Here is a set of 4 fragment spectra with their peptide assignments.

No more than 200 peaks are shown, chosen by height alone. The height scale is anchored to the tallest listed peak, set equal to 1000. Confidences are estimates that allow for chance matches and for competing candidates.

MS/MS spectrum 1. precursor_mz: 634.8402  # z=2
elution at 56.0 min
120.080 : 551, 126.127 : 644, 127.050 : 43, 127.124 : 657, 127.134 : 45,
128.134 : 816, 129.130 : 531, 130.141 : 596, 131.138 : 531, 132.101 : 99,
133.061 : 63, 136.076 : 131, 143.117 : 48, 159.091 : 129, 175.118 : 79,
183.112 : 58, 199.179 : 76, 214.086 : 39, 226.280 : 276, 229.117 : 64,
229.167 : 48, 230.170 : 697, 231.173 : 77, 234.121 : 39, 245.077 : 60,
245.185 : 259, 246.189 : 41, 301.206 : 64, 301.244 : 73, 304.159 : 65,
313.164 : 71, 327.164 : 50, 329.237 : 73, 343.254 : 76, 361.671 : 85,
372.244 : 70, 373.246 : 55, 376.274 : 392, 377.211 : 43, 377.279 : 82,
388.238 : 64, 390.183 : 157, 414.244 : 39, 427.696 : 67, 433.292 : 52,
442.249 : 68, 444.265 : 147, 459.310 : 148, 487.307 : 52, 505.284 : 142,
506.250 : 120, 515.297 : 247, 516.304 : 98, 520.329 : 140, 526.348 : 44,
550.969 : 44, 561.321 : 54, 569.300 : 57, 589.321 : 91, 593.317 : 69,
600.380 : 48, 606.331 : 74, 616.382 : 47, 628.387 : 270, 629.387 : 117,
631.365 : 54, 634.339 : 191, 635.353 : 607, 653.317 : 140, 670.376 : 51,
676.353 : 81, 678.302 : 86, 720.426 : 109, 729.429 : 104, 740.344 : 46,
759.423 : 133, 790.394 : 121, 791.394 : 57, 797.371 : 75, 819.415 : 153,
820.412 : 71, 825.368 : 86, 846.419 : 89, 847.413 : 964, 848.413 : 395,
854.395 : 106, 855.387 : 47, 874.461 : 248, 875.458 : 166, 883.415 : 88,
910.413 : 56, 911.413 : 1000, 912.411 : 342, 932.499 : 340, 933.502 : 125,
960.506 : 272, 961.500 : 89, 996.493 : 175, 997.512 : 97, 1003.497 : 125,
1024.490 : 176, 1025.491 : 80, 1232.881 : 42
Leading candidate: [TMT6plex]-M[Oxidation]EFSGGGLLL, probability 0.99
Calculated mass: 1267.6685 Da | Precursor mass error: -2.1 ppm | Share of listed intensity explained: 57% | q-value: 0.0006 | Observed mass: 1267.666 Da | Stretches of unproven order: none
Fragment ions: 120.080 [immonium F], 126.127 [reporter], 127.124 [reporter], 127.134 [reporter], 128.134 [reporter], 129.130 [reporter], 130.141 [reporter], 131.138 [reporter], 132.101 [y1], 230.170 [whole tag], 231.173 [whole tag iso1], 245.185 [y2], 246.189 [y2 iso1], 377.211 [b1], 442.249 [b2-CH4SO], 506.250 [b2], 589.321 [b3-CH4SO], 653.317 [b3], 676.353 [b4-CH4SO], 740.344 [b4], 790.394 [b6-CH4SO], 791.394 [b6-CH4SO iso1], 797.371 [b5], 847.413 [b7-CH4SO], 848.413 [b7-CH4SO iso1], 854.395 [b6], 874.461 [y9-H2O], 875.458 [y9-H2O iso1], 883.415 [a7], 911.413 [b7], 912.411 [b7 iso1], 1024.490 [b8], 1025.491 [b8 iso1]

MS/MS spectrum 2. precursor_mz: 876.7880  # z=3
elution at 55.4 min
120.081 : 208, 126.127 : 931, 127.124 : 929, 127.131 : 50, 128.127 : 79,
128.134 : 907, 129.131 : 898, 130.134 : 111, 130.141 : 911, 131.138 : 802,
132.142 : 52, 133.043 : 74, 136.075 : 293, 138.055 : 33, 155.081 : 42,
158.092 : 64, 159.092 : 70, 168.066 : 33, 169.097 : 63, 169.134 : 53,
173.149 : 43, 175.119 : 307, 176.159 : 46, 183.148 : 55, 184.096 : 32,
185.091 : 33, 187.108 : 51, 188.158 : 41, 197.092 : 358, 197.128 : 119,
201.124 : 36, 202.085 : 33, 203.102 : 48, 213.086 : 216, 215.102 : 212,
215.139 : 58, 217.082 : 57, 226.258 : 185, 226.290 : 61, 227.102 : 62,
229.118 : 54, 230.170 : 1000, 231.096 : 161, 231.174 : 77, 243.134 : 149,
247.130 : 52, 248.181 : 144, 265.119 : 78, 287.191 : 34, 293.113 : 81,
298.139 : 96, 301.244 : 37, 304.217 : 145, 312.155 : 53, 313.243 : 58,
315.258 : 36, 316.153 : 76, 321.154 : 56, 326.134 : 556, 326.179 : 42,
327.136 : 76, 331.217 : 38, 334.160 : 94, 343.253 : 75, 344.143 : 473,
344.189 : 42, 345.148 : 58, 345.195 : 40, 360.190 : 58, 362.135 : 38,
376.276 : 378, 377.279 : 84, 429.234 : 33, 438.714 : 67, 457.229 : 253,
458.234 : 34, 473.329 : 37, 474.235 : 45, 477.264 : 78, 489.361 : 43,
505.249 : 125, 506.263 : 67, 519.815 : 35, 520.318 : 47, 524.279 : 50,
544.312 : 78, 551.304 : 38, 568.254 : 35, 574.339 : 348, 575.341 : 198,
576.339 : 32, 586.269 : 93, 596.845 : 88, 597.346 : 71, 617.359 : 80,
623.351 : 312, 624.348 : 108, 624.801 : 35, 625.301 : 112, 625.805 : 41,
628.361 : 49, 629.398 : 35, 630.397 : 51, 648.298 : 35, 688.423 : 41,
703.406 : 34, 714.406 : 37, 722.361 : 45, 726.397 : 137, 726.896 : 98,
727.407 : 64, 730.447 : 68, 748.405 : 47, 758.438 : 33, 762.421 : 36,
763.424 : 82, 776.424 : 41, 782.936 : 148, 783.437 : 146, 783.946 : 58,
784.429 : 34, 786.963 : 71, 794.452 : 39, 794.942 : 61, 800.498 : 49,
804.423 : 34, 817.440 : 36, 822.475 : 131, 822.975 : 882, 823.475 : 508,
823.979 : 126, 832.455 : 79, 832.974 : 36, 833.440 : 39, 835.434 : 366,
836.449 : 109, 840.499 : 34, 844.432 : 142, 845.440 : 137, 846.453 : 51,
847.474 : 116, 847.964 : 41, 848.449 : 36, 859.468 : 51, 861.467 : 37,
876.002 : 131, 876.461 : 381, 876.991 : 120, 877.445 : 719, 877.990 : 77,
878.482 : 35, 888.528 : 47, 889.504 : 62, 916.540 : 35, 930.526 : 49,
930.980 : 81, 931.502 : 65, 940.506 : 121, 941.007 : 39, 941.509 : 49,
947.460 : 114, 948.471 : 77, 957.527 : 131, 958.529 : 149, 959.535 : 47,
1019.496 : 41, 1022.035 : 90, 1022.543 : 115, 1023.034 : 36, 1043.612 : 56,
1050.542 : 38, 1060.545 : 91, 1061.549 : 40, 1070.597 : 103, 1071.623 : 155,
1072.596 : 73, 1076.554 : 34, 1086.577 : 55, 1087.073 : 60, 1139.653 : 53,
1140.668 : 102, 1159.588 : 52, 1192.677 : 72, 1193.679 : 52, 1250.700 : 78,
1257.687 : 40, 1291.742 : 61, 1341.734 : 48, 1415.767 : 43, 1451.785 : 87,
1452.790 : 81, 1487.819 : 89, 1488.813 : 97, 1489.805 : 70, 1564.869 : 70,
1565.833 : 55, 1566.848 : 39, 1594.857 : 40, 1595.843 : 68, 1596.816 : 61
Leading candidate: [Acetyl]-ATELEYESVLC[Carbamidomethyl]VK[TMT6plex]PDVSVYR, probability 0.99
Calculated mass: 2627.3356 Da | Precursor mass error: +2.5 ppm | Share of listed intensity explained: 51% | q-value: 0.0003 | Observed mass: 2627.342 Da | Stretches of unproven order: A1-T2, E7-V9, P14-D15, S17-Y19
Fragment ions: 126.127 [reporter], 127.124 [reporter], 127.131 [reporter], 128.127 [reporter], 128.134 [reporter], 129.131 [reporter], 130.134 [reporter], 130.141 [reporter], 131.138 [reporter], 132.142 [reporter iso1], 133.043 [immonium C(cam)], 136.075 [immonium Y], 158.092 [y1-NH3], 175.119 [y1], 187.108 [a2], 197.092 [b2-H2O], 215.102 [b2], 230.170 [whole tag], 231.174 [whole tag iso1], 312.155 [int. PDV], 316.153 [a3], 321.154 [y2-NH3], 326.134 [b3-H2O], 327.136 [b3-H2O iso1], 344.143 [b3], 345.148 [b3 iso1], 429.234 [a4], 457.229 [b4], 458.234 [b4 iso1], 506.263 [y4-H2O], 524.279 [y4], 568.254 [b5-H2O], 586.269 [b5], 596.845 [y8^2], 597.346 [y8^2 iso1], 617.359 [int. C[Carbamidomethyl]VK[TMT6plex]], 623.351 [y5], 624.348 [y5 iso1], 726.397 [y10^2], 726.896 [y10^2 iso1], 730.447 [int. LC[Carbamidomethyl]VK[TMT6plex]], 782.936 [y11^2], 783.437 [y11^2 iso1], 783.946 [y11^2 iso2], 835.434 [y7], 931.502 [y14-H2O^2], 940.506 [y14^2], 941.007 [y14^2 iso1], 941.509 [y14^2 iso2], 1022.035 [y15^2], 1022.543 [y15^2 iso1], 1086.577 [y16^2], 1087.073 [y16^2 iso1], 1192.677 [y8], 1193.679 [y8 iso1], 1291.742 [y9], 1451.785 [y10], 1452.790 [y10 iso1], 1564.869 [y11]

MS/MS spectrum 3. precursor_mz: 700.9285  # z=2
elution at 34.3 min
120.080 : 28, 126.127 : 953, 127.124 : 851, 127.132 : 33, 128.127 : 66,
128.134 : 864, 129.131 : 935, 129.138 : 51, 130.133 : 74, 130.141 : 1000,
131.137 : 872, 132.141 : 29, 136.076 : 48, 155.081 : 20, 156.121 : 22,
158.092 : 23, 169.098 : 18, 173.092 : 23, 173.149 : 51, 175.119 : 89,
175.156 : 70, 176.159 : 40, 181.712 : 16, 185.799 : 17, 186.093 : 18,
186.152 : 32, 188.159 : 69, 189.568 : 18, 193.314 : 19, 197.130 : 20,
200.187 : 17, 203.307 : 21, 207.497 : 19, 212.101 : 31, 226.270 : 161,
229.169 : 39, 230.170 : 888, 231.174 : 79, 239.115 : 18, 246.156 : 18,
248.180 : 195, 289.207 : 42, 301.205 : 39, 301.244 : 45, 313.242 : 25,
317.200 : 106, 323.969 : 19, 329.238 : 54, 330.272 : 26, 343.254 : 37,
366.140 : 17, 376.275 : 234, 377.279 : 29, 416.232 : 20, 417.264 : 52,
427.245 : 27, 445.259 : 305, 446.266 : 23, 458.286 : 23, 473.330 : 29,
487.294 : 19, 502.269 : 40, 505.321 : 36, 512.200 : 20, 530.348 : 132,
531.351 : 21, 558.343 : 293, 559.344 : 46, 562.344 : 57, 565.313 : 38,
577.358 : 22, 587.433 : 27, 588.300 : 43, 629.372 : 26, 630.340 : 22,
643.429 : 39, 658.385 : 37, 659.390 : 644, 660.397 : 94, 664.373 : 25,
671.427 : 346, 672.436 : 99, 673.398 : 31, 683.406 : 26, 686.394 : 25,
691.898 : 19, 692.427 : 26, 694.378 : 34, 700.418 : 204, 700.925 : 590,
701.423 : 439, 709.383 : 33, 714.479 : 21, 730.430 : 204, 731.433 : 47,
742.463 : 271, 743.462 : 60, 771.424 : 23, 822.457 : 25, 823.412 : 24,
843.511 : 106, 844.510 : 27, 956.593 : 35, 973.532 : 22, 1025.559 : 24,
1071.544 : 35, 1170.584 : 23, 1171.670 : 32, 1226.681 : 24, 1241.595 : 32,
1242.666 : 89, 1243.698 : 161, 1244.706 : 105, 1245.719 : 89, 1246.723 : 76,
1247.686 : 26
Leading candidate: [TMT6plex]-SQILAPGEK[TMT6plex], probability 0.99
Calculated mass: 1399.8441 Da | Precursor mass error: -1.2 ppm | Share of listed intensity explained: 79% | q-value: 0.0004 | Observed mass: 1399.842 Da | Stretches of unproven order: none
Fragment ions: 126.127 [reporter], 127.124 [reporter], 127.132 [reporter], 128.127 [reporter], 128.134 [reporter], 129.131 [reporter], 129.138 [reporter], 130.133 [reporter], 130.141 [reporter], 131.137 [reporter], 132.141 [reporter iso1], 155.081 [int. PG], 169.098 [int. AP], 230.170 [whole tag], 231.174 [whole tag iso1], 289.207 [a1], 317.200 [b1], 376.275 [y1], 377.279 [y1 iso1], 417.264 [a2], 427.245 [b2-H2O], 445.259 [b2], 446.266 [b2 iso1], 505.321 [y2], 530.348 [a3], 531.351 [a3 iso1], 558.343 [b3], 559.344 [b3 iso1], 562.344 [y3], 643.429 [a4], 659.390 [y4], 660.397 [y4 iso1], 671.427 [b4], 672.436 [b4 iso1], 700.925 [precursor^2], 701.423 [precursor^2 iso1], 730.430 [y5], 731.433 [y5 iso1], 742.463 [b5], 743.462 [b5 iso1], 843.511 [y6], 844.510 [y6 iso1], 956.593 [y7]

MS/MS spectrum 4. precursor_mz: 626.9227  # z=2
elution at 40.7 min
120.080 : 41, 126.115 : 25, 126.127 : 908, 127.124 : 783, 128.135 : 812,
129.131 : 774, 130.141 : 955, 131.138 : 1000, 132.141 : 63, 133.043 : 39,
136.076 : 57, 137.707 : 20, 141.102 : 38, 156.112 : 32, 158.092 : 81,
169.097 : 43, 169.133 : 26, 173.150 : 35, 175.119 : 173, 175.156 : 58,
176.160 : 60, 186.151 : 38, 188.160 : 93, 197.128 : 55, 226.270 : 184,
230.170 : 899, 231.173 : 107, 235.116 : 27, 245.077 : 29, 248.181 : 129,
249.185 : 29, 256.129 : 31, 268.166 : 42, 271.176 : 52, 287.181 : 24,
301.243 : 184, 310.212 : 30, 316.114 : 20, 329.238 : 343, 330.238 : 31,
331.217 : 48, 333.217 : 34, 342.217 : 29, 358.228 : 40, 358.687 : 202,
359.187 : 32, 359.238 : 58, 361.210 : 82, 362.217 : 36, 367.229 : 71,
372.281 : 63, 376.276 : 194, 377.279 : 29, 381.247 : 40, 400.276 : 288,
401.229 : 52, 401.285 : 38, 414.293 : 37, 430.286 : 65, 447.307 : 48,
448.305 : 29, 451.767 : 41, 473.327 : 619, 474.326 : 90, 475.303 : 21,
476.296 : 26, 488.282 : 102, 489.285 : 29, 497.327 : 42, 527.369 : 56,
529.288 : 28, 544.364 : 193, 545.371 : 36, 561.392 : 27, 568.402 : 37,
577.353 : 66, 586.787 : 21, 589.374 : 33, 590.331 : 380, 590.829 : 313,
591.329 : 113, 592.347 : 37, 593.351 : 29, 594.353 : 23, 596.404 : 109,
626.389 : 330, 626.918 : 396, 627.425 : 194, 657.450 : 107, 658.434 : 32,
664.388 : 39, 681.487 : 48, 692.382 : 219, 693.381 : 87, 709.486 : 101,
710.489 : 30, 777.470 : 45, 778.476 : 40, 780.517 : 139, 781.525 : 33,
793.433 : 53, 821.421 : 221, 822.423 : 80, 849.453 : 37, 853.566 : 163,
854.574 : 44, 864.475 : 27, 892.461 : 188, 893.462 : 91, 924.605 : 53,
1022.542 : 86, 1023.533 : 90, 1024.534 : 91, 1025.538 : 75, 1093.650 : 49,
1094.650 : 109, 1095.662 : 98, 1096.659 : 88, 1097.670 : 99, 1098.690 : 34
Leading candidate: [TMT6plex]-VAPVIAPK[TMT6plex], probability 0.99
Calculated mass: 1251.8320 Da | Precursor mass error: -1.0 ppm | Share of listed intensity explained: 62% | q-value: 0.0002 | Observed mass: 1251.831 Da | Stretches of unproven order: none
Fragment ions: 126.115 [reporter], 126.127 [reporter], 127.124 [reporter], 128.135 [reporter], 129.131 [reporter], 130.141 [reporter], 131.138 [reporter], 132.141 [reporter iso1], 230.170 [whole tag], 231.173 [whole tag iso1], 268.166 [int. APV], 301.243 [a1], 310.212 [int. PVI], 329.238 [b1], 330.238 [b1 iso1], 372.281 [a2], 376.276 [y1], 377.279 [y1 iso1], 381.247 [int. APVI], 400.276 [b2], 473.327 [y2], 474.326 [y2 iso1], 497.327 [b3], 544.364 [y3], 545.371 [y3 iso1], 626.918 [precursor^2], 627.425 [precursor^2 iso1], 657.450 [y4], 681.487 [a5], 709.486 [b5], 710.489 [b5 iso1], 780.517 [b6], 781.525 [b6 iso1], 853.566 [y6], 854.574 [y6 iso1], 924.605 [y7]

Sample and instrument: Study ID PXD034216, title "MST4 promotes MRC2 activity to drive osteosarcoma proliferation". Species of origin: Homo sapiens. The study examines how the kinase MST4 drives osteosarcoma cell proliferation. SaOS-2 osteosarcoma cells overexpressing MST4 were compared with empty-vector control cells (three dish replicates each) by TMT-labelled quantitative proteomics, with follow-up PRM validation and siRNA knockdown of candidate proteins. Sample details: strain: SaOS-2; material: osteosarcoma cells; tmt mix: MST4 overexpression and empty vector control, three replicates each. enzyme=trypsin. The peptide ions were fragmented by HCD; the mass spectrometer was Orbitrap Fusion.